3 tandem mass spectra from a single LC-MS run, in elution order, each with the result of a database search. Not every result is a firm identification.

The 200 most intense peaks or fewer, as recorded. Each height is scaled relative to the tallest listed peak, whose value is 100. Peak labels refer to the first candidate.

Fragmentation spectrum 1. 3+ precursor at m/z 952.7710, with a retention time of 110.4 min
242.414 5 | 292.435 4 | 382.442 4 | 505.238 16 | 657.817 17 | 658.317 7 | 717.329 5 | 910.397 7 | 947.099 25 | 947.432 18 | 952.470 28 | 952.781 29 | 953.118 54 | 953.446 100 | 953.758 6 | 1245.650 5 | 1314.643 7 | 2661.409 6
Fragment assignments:
505.24	y4
657.82	y11++
658.32	y11++ iso1
717.33	y6
947.10	parent-NH3+++
947.43	parent-NH3+++ iso1
1314.64	y11
Candidate: KPEDWDDNAKIDDPEDKKPDGWDK
Chance of being right: 60%
Next best: none

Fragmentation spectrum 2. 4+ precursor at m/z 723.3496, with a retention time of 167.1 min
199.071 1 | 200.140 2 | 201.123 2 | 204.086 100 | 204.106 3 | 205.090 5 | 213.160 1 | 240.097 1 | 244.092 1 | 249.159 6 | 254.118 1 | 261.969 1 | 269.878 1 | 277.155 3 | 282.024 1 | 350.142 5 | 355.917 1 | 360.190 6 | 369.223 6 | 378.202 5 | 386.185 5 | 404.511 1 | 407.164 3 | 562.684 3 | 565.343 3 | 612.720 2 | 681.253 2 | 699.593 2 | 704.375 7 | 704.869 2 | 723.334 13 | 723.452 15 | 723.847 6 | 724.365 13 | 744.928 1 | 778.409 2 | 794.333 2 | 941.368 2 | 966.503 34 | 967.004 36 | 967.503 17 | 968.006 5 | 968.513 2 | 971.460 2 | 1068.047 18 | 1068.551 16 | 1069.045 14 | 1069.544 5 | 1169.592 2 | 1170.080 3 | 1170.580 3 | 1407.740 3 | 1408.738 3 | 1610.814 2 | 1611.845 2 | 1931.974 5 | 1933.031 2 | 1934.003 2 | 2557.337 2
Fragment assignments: -
Candidate: not identified

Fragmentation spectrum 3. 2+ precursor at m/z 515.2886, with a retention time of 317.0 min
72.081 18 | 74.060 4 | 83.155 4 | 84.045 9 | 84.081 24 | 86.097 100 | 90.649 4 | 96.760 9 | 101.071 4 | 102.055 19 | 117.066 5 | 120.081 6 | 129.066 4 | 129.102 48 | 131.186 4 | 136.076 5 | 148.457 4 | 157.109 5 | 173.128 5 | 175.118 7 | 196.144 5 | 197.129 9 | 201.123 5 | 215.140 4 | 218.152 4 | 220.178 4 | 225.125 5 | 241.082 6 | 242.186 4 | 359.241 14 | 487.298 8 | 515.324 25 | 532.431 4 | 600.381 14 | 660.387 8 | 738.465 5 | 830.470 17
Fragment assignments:
84.05	Imm-E-H2O
84.08	Imm-K-NH3
86.10	Imm-L/I
101.07	Imm-Q
102.06	Imm-E
157.11	y1-H2O
175.12	y1
242.19	b2
487.30	y4
Candidate: KLDEGAIQR
Chance of being right: 40%
Next best: none

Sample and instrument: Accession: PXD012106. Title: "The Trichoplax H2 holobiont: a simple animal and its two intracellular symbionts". The sample was prepared from Trichoplax sp. H2. The sample: material: whole animals. Proteins were subjected to digestion with trypsin. Measured on Q Exactive (HCD).